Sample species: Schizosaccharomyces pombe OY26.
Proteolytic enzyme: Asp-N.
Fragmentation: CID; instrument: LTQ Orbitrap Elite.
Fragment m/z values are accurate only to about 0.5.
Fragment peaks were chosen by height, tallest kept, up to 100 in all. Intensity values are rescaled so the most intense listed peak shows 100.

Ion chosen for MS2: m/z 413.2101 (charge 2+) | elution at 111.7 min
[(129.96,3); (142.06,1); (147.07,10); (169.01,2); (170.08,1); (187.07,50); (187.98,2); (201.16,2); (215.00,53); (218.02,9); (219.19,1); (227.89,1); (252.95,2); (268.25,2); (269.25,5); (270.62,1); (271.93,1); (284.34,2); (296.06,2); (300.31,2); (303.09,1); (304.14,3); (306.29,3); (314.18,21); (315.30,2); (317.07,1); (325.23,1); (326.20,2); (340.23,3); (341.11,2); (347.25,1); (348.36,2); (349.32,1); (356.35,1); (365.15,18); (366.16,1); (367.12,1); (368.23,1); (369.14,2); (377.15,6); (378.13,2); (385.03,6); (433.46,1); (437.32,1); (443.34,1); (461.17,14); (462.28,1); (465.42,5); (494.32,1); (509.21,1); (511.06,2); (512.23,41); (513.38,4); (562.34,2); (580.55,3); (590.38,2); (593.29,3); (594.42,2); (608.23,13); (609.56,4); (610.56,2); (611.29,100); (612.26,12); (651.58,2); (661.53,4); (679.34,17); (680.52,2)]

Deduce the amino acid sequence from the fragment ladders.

The precursor ion (m/z 413.2101, charge 2+) has a neutral mass of 824.406 Da.

y ladder as read from the C-terminus, with water plus a proton (19.018) as the base:
y1 147.07: +128.05 = K/Q
y2 218.02: +70.95 = A
y3 365.15: +147.13 = F
y4 512.23: +147.08 = F
y5 611.29: +99.06 = V
MH+ exceeds the last y ion by 214.12, corresponding to possibly D + V, or L/I + T

Reading from the N-terminal end, the b series starts at a proton (1.007):
b2 215.00: +213.99 = possibly D + V, or L/I + T
b3 314.18: +99.18 = V
b4 461.17: +146.99 = F
b5 608.23: +147.06 = F
b6 679.34: +71.11 = A
The whole peptide (MH+ - H2O) lies 128.06 above the last b ion, matching K/Q

The steps fix [213.99]VFFA(K/Q), where a mass stands for residues that they leave open.

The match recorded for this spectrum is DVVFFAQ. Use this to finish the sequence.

213.99 = DV (calculated 214.095)
Calculated mass 824.407 Da; observed 824.406 Da.

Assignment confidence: confident
Fragment assignments: 129.96 (y1-NH3+); 147.07 (y1+); 187.07 (a2+); 215.00 (b2+); 218.02 (y2+); 296.06 (b3-H2O+); 314.18 (b3+); 365.15 (y3+); 366.16 (y3+ isotope); 461.17 (b4+); 462.28 (b4+ isotope); 512.23 (y4+); 513.38 (y4+ isotope); 593.29 (y5-H2O+); 608.23 (b5+); 611.29 (y5+); 612.26 (y5+ isotope); 679.34 (b6+); 680.52 (b6+ isotope)